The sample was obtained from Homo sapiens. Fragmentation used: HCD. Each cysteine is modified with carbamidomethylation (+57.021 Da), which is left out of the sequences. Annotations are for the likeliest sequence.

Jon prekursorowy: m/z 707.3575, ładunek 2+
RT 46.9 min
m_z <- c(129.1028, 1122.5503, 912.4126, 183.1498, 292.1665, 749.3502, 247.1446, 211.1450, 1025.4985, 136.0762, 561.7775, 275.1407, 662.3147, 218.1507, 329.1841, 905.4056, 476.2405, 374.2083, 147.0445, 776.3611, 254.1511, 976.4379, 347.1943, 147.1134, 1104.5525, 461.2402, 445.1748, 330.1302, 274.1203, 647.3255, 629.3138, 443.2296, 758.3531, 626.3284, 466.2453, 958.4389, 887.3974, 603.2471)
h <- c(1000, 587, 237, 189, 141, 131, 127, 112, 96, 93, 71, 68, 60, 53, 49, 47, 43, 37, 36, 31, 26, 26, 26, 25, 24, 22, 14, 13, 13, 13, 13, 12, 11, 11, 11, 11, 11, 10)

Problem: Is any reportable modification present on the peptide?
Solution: None to report.

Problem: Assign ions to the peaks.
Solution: 147.11 y1 +K; 218.15 y2 +A; 347.19 y3 +E; 476.24 y4 +E; 662.31 y5 +W; 749.35 y6 +S; 912.41 y7 +Y; 1025.50 y8 +L; 1122.55 y9 +P; 561.78 y9(2+); 292.17 b2 +YK; 129.10 y1-H2O; 329.18 y3-H2O; 275.14 b2-NH3; 183.15 int(PL-CO); 211.15 int(PL); 274.12 int(SW); 330.13 int(EEA); 374.21 int(PLY); 445.17 int(WEE); 461.24 int(PLYS); 647.33 int(PLYSW); 776.36 int(PLYSWE); 136.08 imm. Y

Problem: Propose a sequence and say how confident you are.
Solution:
  YKPLYSWEEAK | 0.99

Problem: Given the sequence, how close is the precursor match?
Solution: Using the theoretical m/z of 707.3561, one obtains an error of +2.0 ppm.